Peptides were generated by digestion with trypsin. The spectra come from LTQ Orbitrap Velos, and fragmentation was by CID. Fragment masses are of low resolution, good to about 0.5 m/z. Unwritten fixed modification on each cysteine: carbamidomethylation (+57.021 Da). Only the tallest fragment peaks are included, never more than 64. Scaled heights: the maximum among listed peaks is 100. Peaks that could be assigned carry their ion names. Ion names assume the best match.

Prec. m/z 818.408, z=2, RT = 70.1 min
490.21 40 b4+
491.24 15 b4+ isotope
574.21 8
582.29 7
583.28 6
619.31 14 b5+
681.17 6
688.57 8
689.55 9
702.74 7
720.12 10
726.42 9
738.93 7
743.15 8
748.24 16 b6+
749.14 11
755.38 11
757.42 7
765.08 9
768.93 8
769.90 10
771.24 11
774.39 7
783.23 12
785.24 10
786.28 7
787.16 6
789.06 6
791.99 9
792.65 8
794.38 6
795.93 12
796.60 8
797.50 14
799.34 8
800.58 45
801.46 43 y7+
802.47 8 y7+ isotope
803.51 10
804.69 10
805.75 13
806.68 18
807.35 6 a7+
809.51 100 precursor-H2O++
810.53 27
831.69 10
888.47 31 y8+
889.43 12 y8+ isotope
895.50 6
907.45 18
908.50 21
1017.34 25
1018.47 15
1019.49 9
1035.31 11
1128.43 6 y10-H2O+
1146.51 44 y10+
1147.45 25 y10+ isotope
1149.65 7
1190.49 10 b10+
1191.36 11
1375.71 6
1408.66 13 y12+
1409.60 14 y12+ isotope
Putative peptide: ARFDEESNLQLASR
Posterior probability: 99%
Could also be: none found
Chemical formula: C68H110N22O25; Calculated mass: 1634.8012 Da; Bonds covered: 6 of 13; Order not fixed by the main ion series: A1-R2, F3-D4, N8-Q10, L11-R14